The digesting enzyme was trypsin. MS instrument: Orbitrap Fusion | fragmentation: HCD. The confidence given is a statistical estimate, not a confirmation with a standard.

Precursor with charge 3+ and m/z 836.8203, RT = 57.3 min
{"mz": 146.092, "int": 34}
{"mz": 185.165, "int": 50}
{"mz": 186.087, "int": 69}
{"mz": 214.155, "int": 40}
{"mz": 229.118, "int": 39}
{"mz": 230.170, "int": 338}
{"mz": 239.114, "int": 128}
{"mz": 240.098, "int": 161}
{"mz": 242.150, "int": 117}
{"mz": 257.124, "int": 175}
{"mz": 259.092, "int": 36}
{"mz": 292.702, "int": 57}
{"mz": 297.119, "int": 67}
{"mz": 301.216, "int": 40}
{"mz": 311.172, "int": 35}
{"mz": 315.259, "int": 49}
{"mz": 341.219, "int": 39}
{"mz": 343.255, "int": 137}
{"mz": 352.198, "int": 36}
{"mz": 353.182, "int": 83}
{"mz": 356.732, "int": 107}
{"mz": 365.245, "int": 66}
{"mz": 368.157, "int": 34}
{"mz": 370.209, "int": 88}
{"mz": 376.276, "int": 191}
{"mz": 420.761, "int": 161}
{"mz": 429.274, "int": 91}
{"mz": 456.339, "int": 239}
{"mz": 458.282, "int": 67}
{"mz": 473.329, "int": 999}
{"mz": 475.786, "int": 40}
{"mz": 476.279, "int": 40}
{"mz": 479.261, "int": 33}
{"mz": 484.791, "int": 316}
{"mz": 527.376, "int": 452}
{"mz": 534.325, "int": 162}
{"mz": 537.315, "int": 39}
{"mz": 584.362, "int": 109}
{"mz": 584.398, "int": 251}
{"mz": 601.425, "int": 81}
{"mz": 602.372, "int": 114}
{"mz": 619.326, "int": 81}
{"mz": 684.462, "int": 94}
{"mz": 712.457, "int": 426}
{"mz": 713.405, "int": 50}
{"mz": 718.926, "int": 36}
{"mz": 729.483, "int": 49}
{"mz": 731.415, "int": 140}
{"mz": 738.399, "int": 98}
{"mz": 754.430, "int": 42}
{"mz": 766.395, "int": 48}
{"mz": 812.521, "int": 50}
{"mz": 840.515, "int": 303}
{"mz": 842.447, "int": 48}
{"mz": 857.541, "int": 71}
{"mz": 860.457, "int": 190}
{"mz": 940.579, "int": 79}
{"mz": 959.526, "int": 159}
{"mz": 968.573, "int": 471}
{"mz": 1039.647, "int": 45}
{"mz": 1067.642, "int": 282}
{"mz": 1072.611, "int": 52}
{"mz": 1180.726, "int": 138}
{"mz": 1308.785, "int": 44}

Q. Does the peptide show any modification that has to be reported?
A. Yes, this peptide carries a TMT 6/10/11-plex tag on the N-terminus and a TMT 6/10/11-plex tag on K18.

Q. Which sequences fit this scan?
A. [+229.1629]-LLAGQQQVLQQLVEEEPK[+229.1629]
Confidence: secure, 99%

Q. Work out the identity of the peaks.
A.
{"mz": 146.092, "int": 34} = ?
{"mz": 185.165, "int": 50} = ?
{"mz": 186.087, "int": 69} = int GQ
{"mz": 214.155, "int": 40} = int LQ-CO
{"mz": 229.118, "int": 39} = int VE
{"mz": 230.170, "int": 338} = intact tag
{"mz": 239.114, "int": 128} = ?
{"mz": 240.098, "int": 161} = ?
{"mz": 242.150, "int": 117} = int LQ
{"mz": 257.124, "int": 175} = int QQ
{"mz": 259.092, "int": 36} = int EE
{"mz": 292.702, "int": 57} = ?
{"mz": 297.119, "int": 67} = ?
{"mz": 301.216, "int": 40} = ?
{"mz": 311.172, "int": 35} = ?
{"mz": 315.259, "int": 49} = a(1)
{"mz": 341.219, "int": 39} = int QVL
{"mz": 343.255, "int": 137} = b(1)
{"mz": 352.198, "int": 36} = ?
{"mz": 353.182, "int": 83} = ?
{"mz": 356.732, "int": 107} = ?
{"mz": 365.245, "int": 66} = ?
{"mz": 368.157, "int": 34} = ?
{"mz": 370.209, "int": 88} = int LQQ
{"mz": 376.276, "int": 191} = y(1)
{"mz": 420.761, "int": 161} = ?
{"mz": 429.274, "int": 91} = ?
{"mz": 456.339, "int": 239} = b(2)
{"mz": 458.282, "int": 67} = ?
{"mz": 473.329, "int": 999} = y(2)
{"mz": 475.786, "int": 40} = ?
{"mz": 476.279, "int": 40} = ?
{"mz": 479.261, "int": 33} = ?
{"mz": 484.791, "int": 316} = ?
{"mz": 527.376, "int": 452} = b(3)
{"mz": 534.325, "int": 162} = ?
{"mz": 537.315, "int": 39} = ?
{"mz": 584.362, "int": 109} = y(3)-H2O
{"mz": 584.398, "int": 251} = b(4)
{"mz": 601.425, "int": 81} = ?
{"mz": 602.372, "int": 114} = y(3)
{"mz": 619.326, "int": 81} = ?
{"mz": 684.462, "int": 94} = a(5)
{"mz": 712.457, "int": 426} = b(5)
{"mz": 713.405, "int": 50} = y(4)-H2O
{"mz": 718.926, "int": 36} = ?
{"mz": 729.483, "int": 49} = ?
{"mz": 731.415, "int": 140} = y(4)
{"mz": 738.399, "int": 98} = ?
{"mz": 754.430, "int": 42} = ?
{"mz": 766.395, "int": 48} = ?
{"mz": 812.521, "int": 50} = a(6)
{"mz": 840.515, "int": 303} = b(6)
{"mz": 842.447, "int": 48} = y(5)-H2O
{"mz": 857.541, "int": 71} = ?
{"mz": 860.457, "int": 190} = y(5)
{"mz": 940.579, "int": 79} = a(7)
{"mz": 959.526, "int": 159} = y(6)
{"mz": 968.573, "int": 471} = b(7)
{"mz": 1039.647, "int": 45} = a(8)
{"mz": 1067.642, "int": 282} = b(8)
{"mz": 1072.611, "int": 52} = y(7)
{"mz": 1180.726, "int": 138} = b(9)
{"mz": 1308.785, "int": 44} = b(10)

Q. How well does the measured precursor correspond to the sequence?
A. Since the calculated m/z is 836.8194, the error works out to +1.0 ppm.

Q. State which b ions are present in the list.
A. b1, b2, b3, b4, b5, b6, b7, b8, b9 and b10.

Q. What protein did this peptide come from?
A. 1-phosphatidylinositol 4,5-bisphosphate phosphodiesterase beta-3 (Plcb3, Q99JE6), residues 1150 to 1167.